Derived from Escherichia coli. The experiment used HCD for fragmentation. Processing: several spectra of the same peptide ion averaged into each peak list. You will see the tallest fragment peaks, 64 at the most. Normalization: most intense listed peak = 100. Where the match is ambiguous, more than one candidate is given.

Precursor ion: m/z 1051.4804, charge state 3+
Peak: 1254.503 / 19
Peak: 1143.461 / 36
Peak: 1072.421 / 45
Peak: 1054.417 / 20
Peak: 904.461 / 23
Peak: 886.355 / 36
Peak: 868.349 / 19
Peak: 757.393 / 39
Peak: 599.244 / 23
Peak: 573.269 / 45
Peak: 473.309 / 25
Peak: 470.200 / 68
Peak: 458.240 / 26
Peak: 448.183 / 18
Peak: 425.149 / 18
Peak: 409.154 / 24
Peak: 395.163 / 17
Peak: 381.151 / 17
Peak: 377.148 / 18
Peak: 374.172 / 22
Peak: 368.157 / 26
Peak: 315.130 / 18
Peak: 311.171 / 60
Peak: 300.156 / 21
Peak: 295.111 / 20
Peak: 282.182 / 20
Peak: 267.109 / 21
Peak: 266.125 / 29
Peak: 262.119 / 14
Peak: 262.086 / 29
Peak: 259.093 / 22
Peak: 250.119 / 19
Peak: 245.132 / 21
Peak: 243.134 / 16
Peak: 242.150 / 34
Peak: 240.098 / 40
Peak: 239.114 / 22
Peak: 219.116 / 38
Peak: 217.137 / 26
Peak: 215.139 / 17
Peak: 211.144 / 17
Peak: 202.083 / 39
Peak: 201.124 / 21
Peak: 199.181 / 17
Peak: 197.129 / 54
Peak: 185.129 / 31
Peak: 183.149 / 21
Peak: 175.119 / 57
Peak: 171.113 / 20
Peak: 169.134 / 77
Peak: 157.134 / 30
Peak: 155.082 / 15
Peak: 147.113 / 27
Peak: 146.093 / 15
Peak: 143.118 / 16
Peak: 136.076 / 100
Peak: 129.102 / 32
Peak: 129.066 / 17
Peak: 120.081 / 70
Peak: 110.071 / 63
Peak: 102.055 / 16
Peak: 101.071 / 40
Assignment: LAPVNFDALFM[Oxidation]NYLQQQAGEGTEEHQDA
Confidence: strong, 90%
Monoisotopic mass: 3151.4193 Da; Order taken from the database: L1-A2, V4-D7, A8-Q17, G19-E20, G21-E23, H25-A28
Labelled peaks:
Peak: 1254.503 / 19 <?>
Peak: 1143.461 / 36 <y11>
Peak: 1072.421 / 45 <y10>
Peak: 1054.417 / 20 <y10-H2O>
Peak: 904.461 / 23 <?>
Peak: 886.355 / 36 <y8>
Peak: 868.349 / 19 <y8-H2O>
Peak: 757.393 / 39 <b7>
Peak: 599.244 / 23 <y5>
Peak: 573.269 / 45 <int(PVNFD)>
Peak: 473.309 / 25 <?>
Peak: 470.200 / 68 <y4>
Peak: 458.240 / 26 <int(PVNF)>
Peak: 448.183 / 18 <int(NFDA)>
Peak: 425.149 / 18 <int(M[Oxidation]NY)>
Peak: 409.154 / 24 <int(FM[Oxidation]N)>
Peak: 395.163 / 17 <int(EHQ)>
Peak: 381.151 / 17 <int(HQD)>
Peak: 377.148 / 18 <int(NFD)>
Peak: 374.172 / 22 <?>
Peak: 368.157 / 26 <?>
Peak: 315.130 / 18 <y3-H2O>
Peak: 311.171 / 60 <int(PVN)>
Peak: 300.156 / 21 <int(DAL)>
Peak: 295.111 / 20 <?>
Peak: 282.182 / 20 <b3>
Peak: 267.109 / 21 <?>
Peak: 266.125 / 29 <?>
Peak: 262.119 / 14 <?>
Peak: 262.086 / 29 <?>
Peak: 259.093 / 22 <?>
Peak: 250.119 / 19 <?>
Peak: 245.132 / 21 <?>
Peak: 243.134 / 16 <?>
Peak: 242.150 / 34 <?>
Peak: 240.098 / 40 <?>
Peak: 239.114 / 22 <?>
Peak: 219.116 / 38 <?>
Peak: 217.137 / 26 <?>
Peak: 215.139 / 17 <?>
Peak: 211.144 / 17 <?>
Peak: 202.083 / 39 <?>
Peak: 201.124 / 21 <?>
Peak: 199.181 / 17 <?>
Peak: 197.129 / 54 <?>
Peak: 185.129 / 31 <b2>
Peak: 183.149 / 21 <?>
Peak: 175.119 / 57 <?>
Peak: 171.113 / 20 <?>
Peak: 169.134 / 77 <?>
Peak: 157.134 / 30 <a2>
Peak: 155.082 / 15 <?>
Peak: 147.113 / 27 <?>
Peak: 146.093 / 15 <?>
Peak: 143.118 / 16 <?>
Peak: 136.076 / 100 <Y immonium>
Peak: 129.102 / 32 <?>
Peak: 129.066 / 17 <?>
Peak: 120.081 / 70 <F immonium>
Peak: 110.071 / 63 <H immonium>
Peak: 102.055 / 16 <E immonium>
Peak: 101.071 / 40 <Q immonium>